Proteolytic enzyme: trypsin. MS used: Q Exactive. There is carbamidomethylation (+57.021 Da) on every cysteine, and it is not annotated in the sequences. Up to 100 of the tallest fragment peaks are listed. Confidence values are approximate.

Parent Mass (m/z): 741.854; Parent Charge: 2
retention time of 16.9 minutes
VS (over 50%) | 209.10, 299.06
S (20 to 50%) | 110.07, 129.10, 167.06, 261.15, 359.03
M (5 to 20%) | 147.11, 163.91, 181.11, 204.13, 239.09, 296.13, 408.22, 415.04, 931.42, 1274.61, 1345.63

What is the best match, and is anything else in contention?
HASQKDYSTGFGGK
Confidence: 0.99

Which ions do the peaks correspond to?
110.07 immonium H, 129.10 y1-H2O, 147.11 y1, 181.11 a2, 204.13 y2, 209.10 b2, 261.15 y3, 296.13 b3, 408.22 y4, 931.42 y9, 1274.61 y12, 1345.63 y13

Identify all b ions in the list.
b2 and b3.

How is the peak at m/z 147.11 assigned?
Identity of m/z 147.11: y1 - the last residue (K), charge 1+.

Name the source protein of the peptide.
SH3 domain-containing protein (DPMN_053026, A0A9D4CMY5), residues 149 to 162.

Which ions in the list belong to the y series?
y1, y2, y3, y4, y9, y12 and y13.